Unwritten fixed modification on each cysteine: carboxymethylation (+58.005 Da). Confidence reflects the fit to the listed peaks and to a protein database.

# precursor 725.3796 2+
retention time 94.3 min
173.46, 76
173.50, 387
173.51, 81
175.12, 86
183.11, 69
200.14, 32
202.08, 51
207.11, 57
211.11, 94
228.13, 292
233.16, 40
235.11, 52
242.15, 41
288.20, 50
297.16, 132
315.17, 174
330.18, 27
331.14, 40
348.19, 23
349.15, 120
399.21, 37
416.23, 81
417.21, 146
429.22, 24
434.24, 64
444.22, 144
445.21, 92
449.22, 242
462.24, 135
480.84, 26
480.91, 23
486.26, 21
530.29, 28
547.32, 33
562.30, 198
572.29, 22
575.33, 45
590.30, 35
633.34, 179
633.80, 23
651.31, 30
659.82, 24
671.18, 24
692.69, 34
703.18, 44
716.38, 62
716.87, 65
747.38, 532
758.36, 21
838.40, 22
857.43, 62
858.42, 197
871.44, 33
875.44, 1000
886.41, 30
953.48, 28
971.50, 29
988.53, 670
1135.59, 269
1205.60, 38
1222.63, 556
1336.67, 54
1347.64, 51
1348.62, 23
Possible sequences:
- INSFIQNAICLR 0.99
Modifications: only the fixed ones; Monoisotopic mass: 1448.7446 Da; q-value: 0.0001; Measured neutral mass: 1448.745 Da; Stretches of unproven order: none
Interpreted peaks: y(1) 175.12; y(2) 288.20; y(3) 449.22; y(4) 562.30; y(5) 633.34; y(6) 747.38; y(7) 875.44; y(8) 988.53; y(9) 1135.59; y(10) 1222.63; y(11) 1336.67; b(2) 228.13; b(3) 315.17; b(4) 462.24; y(7)-NH3 858.42; y(8)-NH3 971.50; y(10)-NH3 1205.60; b(2)-NH3 211.11; b(3)-H2O 297.16; b(4)-H2O 444.22; b(4)-NH3 445.21; a(2) 200.14; a(4) 434.24; p-H2O^2 716.38; p-NH3^2 716.87; int NS 202.08; int SF-CO 207.11; int SF 235.11; int IQ 242.15; int SFI-H2O 330.18; int NSF-H2O 331.14; int SFI 348.19; int NSF 349.15

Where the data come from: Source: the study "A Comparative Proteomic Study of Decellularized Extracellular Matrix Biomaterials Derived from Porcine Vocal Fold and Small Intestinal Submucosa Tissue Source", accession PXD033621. Sample source (organism): Sus scrofa. Recorded for this sample: material: small intestinal submucosa; treatment: decellularized (commercial). Peptides were produced with trypsin as the protease. The peptides were measured on Orbitrap Fusion.